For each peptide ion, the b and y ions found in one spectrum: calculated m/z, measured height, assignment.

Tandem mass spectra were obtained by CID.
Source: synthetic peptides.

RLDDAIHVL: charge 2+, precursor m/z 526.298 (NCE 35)
231.170   21 y2+
241.160   3 y4++
270.192   8 b2+
286.145   11 b5++
334.192   3 y6++
368.229   43 y3+
385.219   30 b3+
411.217   999 b7++
448.248   15 y8++
460.751   624 b8++
481.313   19 y4+
500.246   78 b4+
552.350   43 y5+
571.283   12 b5+
667.377   16 y6+
684.367   180 b6+
782.404   3 y7+
821.426   78 b7+
895.488   1 y8+
920.495   20 b8+

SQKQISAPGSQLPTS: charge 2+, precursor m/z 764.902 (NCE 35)
216.098   2 b2+
304.150   123 y3+
344.193   8 b3+
372.206   1 b7++
417.234   33 y4+
449.243   2 b9++
472.251   33 b4+
545.293   8 y5+
556.788   11 b11++
585.336   153 b5+
613.330   21 b12++
632.325   13 y6+
657.357   42 y13++
661.857   14 b13++
672.367   122 b6+
689.346   15 y7+
712.381   69 b14++
721.386   3 y14++
743.405   692 b7+
786.399   999 y8+
840.457   20 b8+
857.436   193 y9+
897.479   19 b9+
944.468   189 y10+
984.511   22 b10+
1057.552   37 y11+
1112.569   66 b11+
1185.611   25 y12+
1225.654   329 b12+
1313.706   20 y13+

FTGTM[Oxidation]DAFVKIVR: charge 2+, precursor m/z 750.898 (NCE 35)
249.123   46 b2+
274.187   93 y2+
306.145   14 b3+
381.255   15 y6++
387.271   251 y3+
407.193   44 b4+
416.774   32 y7++
474.287   37 y8++
515.366   505 y4+
547.805   93 y9++
554.228   38 b5+
557.766   37 b10++
598.329   163 y10++
614.308   541 b11++
614.435   541 y5+
626.840   999 y11++
663.842   36 b12++
669.255   245 b6+
677.363   412 y12++
740.292   51 b7+
761.503   340 y6+
832.540   638 y7+
887.360   40 b8+
947.567   395 y8+
986.429   54 b9+
1094.603   174 y9+
1114.524   45 b10+
1195.650   21 y10+
1227.608   66 b11+
1252.672   132 y11+
1326.676   107 b12+
1353.719   10 y12+

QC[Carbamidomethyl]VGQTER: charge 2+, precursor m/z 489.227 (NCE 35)
175.119   68 y1+
289.096   86 b2+
295.648   19 y5++
304.162   117 y2+
345.182   118 y6++
388.165   129 b3+
405.209   701 y3+
425.198   101 y7++
445.186   303 b4+
533.268   223 y4+
573.245   239 b5+
590.289   999 y5+
674.293   41 b6+
689.358   280 y6+
849.388   16 y7+

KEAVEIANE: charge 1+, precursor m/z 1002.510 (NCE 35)
329.182   43 b3+
333.140   7 y3+
428.250   101 b4+
446.225   19 y4+
557.293   288 b5+
575.267   59 y5+
670.377   999 b6+
674.336   70 y6+
741.414   979 b7+
745.373   39 y7+
855.457   712 b8+
874.415   93 y8+

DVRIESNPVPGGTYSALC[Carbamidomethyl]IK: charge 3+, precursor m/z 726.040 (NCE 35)
215.103   3 b2+
260.197   231 y2+
267.159   28 y4++
307.169   6 b5++
346.194   38 y6++
371.204   11 b3+
407.706   70 b7++
420.228   41 y3+
456.233   404 b8++
478.250   26 y8++
484.288   16 b4+
505.767   770 b9++
506.760   108 y9++
533.312   23 y4+
554.293   133 b10++
583.797   999 y11++
604.349   26 y5+
611.315   384 b12++
613.330   55 b5+
633.332   31 y12++
681.858   87 y13++
691.381   74 y6+
700.362   53 b6+
743.370   30 b14++
814.405   342 b7+
822.405   96 b16++
846.917   44 y16++
854.444   30 y7+
878.947   72 b17++
903.459   33 y17++
911.458   97 b8+
955.492   12 y8+
981.509   25 y18++
1010.527   505 b9+
1012.513   107 y9+
1015.504   140 b19++
1031.043   8 y19++
1069.535   13 y10+
1107.579   107 b10+
1164.601   6 b11+
1166.587   790 y11+
1265.656   3 y12+
1322.670   8 b13+

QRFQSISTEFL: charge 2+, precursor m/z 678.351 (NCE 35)
279.170   358 y2+
285.167   48 b2+
324.167   1 b5++
380.709   6 b6++
408.213   42 y3+
424.225   5 b7++
432.235   45 b3+
509.261   75 y4+
539.270   447 b9++
560.294   232 b4+
596.293   411 y5+
612.804   999 b10++
647.326   143 b5+
709.377   40 y6+
760.410   742 b6+
796.409   88 y7+
847.442   136 b7+
924.467   14 y8+
948.490   142 b8+
1071.536   44 y9+
1077.532   598 b9+
1224.601   38 b10+
1227.637   3 y10+

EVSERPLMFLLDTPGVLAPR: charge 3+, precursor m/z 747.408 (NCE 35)
229.118   25 b2+
272.172   123 y2+
278.184   9 y5++
301.151   121 b5++
316.150   6 b3+
343.209   258 y3+
355.221   171 y7++
405.745   51 y8++
406.219   51 b7++
445.193   67 b4+
456.293   210 y4+
463.259   17 y9++
545.273   143 b9++
555.361   64 y5+
576.343   45 y11++
601.294   90 b5+
601.816   573 b10++
612.383   201 y6+
658.358   730 b11++
698.347   92 b6+
709.436   938 y7+
715.397   270 y13++
715.871   270 b12++
766.395   999 b13++
810.483   196 y8+
811.431   123 b7+
814.921   85 b14++
820.466   46 y15++
843.432   67 b15++
892.966   169 b16++
898.516   38 y16++
925.510   428 y9+
942.471   115 b8+
949.508   602 b17++
985.027   550 b18++
1006.554   112 y18++
1033.553   33 b19++
1038.594   185 y10+
1089.540   95 b9+
1151.678   52 y11+
1202.624   134 b10+
1298.747   15 y12+
1315.708   74 b11+
1430.735   16 b12+
1531.782   41 b13+
1542.871   3 y14+

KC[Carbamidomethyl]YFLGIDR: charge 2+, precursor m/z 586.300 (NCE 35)
175.119   41 y1+
289.133   79 b2+
290.146   34 y2+
300.136   1 b4++
356.678   1 b5++
385.189   2 b6++
403.230   23 y3+
441.731   1 b7++
442.237   5 y7++
452.196   22 b3+
460.251   248 y4+
499.244   2 b8++
522.253   62 y8++
573.336   167 y5+
599.265   15 b4+
712.349   70 b5+
720.404   254 y6+
769.370   13 b6+
882.454   42 b7+
883.467   558 y7+
997.481   162 b8+
1043.498   999 y8+

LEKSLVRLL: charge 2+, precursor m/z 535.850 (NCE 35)
243.134   137 b2+
245.186   86 y2+
286.176   12 b5++
307.223   6 y5++
371.229   94 b3+
401.287   165 y3+
413.761   214 b7++
414.787   932 y7++
458.261   493 b4+
470.303   807 b8++
479.308   442 y8++
500.355   313 y4+
571.345   87 b5+
613.440   263 y5+
670.413   78 b6+
700.472   999 y6+
826.515   214 b7+
828.567   293 y7+
939.599   74 b8+
957.609   27 y8+

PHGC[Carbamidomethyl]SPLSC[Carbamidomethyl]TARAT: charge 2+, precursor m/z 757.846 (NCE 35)
235.119   80 b2+
292.140   9 b3+
347.204   11 y3+
375.174   3 b7++
418.241   14 y4+
440.221   7 y8++
452.171   29 b4+
498.705   5 b9++
519.289   18 y5+
532.264   4 y10++
539.203   51 b5+
549.229   7 b10++
612.279   21 y11++
636.256   12 b6+
640.790   15 y12++
662.798   78 b12++
679.319   29 y6+
698.316   146 b13++
709.319   300 y13++
749.340   999 b7+
766.351   51 y7+
836.372   19 b8+
879.435   18 y8+
976.488   149 y9+
996.403   17 b9+
1063.520   74 y10+
1097.450   10 b10+
1168.487   12 b11+
1223.551   53 y11+
1280.572   400 y12+
1324.589   1 b12+
1417.631   2 y13+

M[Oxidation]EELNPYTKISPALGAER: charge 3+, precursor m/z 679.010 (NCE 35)
273.156   4 y5++
277.085   55 b2+
304.162   10 y2+
357.201   213 y7++
375.199   29 y3+
400.717   95 y8++
406.128   98 b3+
432.220   237 y4+
457.259   15 y9++
519.212   77 b4+
521.306   41 y10++
545.304   152 y5+
561.760   140 b9++
571.830   38 y11++
616.341   155 y6+
618.302   172 b10++
633.255   321 b5+
653.362   296 y12++
661.818   784 b11++
701.888   371 y13++
710.345   37 b12++
713.394   999 y7+
730.308   21 b6+
745.863   107 b13++
758.910   340 y14++
800.426   531 y8+
802.405   260 b14++
815.452   342 y15++
830.916   66 b15++
866.435   18 b16++
879.973   446 y16++
893.371   40 b7+
913.510   64 y9+
944.494   65 y17++
994.419   106 b8+
1041.605   8 y10+
1122.514   76 b9+
1142.653   12 y11+
1235.598   68 b10+
1305.716   8 y12+
1322.630   93 b11+
1490.720   3 b13+

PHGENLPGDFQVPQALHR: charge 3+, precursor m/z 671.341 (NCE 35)
211.095   2 b4++
213.135   1 y3++
235.119   59 b2+
292.140   5 b3+
312.178   42 y2+
361.209   358 y6++
373.185   4 b7++
401.696   2 b8++
410.743   55 y7++
421.183   17 b4+
425.262   36 y3+
459.209   31 b9++
474.772   13 y8++
496.299   85 y4+
532.743   49 b10++
535.226   13 b5+
548.307   142 y9++
596.773   212 b11++
605.820   16 y10++
624.358   50 y5+
634.331   14 y11++
646.307   215 b12++
648.310   163 b6+
682.857   121 y12++
694.833   5 b13++
721.410   999 y6+
739.399   27 y13++
745.363   9 b7+
758.863   13 b14++
794.381   27 b15++
796.421   59 y14++
802.384   6 b8+
820.479   124 y7+
850.923   18 b16++
860.942   31 y15++
889.453   560 y16++
917.411   84 b9+
919.453   73 b17++
948.537   38 y8+
1064.480   40 b10+
1095.606   19 y9+
1192.538   47 b11+
1210.633   1 y10+
1267.654   2 y11+
1291.607   114 b12+
1364.707   10 y12+

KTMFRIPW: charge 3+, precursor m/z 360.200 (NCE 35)
181.099   4 b3++
205.097   150 y1+
230.150   5 b2+
286.171   5 y4++
302.150   315 y2+
332.684   160 b5++
361.190   1 b3+
389.226   600 b6++
415.234   94 y3+
425.226   8 y6++
437.752   999 b7++
475.749   166 y7++
508.259   2 b4+
571.335   27 y4+
664.360   3 b5+
718.404   17 y5+
777.444   2 b6+